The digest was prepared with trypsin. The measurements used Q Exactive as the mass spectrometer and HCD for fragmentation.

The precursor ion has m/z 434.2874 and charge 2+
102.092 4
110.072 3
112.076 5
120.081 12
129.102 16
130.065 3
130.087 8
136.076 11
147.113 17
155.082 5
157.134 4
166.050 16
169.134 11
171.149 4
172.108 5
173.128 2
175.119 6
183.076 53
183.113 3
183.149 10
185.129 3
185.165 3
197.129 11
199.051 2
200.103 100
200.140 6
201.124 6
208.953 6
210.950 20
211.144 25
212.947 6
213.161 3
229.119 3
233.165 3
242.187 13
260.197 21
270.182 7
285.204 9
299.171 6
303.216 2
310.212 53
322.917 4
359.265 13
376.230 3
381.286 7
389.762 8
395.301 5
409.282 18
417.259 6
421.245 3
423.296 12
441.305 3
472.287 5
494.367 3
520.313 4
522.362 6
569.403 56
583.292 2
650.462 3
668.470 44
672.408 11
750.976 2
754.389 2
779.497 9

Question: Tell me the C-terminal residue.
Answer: K (lysine).

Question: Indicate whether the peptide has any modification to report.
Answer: Negative.

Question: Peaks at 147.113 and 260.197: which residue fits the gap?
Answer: Gap: 113.084 | Match: leucine or isoleucine (L/I) | Residue mass: 113.084

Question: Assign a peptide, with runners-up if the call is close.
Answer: AQVPLVIK
Confidence: 99%

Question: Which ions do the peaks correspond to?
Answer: 200.103 b(2); 569.403 y(5); 183.076 b(2)-NH3; 310.212 int. VPL; 668.470 y(6); 211.144 int. PL; 260.197 y(2); 409.282 int. VPLV; 147.113 y(1); 129.102 y(1)-H2O; 359.265 y(3); 242.187 y(2)-H2O; 423.296 int. PLVI; 169.134 int. VP-CO; 197.129 int. VP; 183.149 int. PL-CO; 285.204 y(5)²⁺; 779.497 y(7)-NH3; 130.087 y(1)-NH3; 299.171 b(3); 172.108 a(2); 213.161 int. LV; 185.165 int. LV-CO

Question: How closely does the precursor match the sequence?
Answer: Error +1.5 ppm vs. calculated m/z 434.2867.

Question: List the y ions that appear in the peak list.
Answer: y1, y2, y3, y5 and y6.

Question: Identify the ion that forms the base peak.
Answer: m/z 200.103 = b(2); the first 2 residues (AQ), charge 1+.

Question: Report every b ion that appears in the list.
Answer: b2 and b3.